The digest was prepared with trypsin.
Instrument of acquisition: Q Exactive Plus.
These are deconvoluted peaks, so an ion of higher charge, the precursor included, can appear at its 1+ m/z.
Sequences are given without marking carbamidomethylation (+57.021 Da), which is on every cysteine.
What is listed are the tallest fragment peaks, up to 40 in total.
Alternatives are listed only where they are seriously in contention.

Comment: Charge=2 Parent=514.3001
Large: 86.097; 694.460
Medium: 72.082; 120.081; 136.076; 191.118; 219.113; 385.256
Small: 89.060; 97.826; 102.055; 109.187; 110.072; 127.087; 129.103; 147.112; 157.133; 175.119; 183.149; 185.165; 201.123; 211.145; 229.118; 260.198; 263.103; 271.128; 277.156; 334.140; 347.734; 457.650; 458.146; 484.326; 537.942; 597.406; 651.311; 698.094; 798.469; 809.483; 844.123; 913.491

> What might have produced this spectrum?
* AFDPLVPIR (99%)

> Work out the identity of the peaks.
V immonium (72.082) | L/I immonium (86.097) | F immonium (120.081) | y1 (175.119) | PL-CO internal (183.149) | a2 (191.118) | PL internal (211.145) | b2 (219.113) | FD internal (263.103) | b3 (334.140) | y6++ (347.734) | y3 (385.256) | y4 (484.326) | y5 (597.406) | y6 (694.460) | y7 (809.483)

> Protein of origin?
Dimodular nonribosomal peptide synthase (dhbF_1, A0A2R4KQL0), residues 2063 to 2071; the same sequence is also encoded elsewhere (other genes: 10).

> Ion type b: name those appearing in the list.
b2 and b3.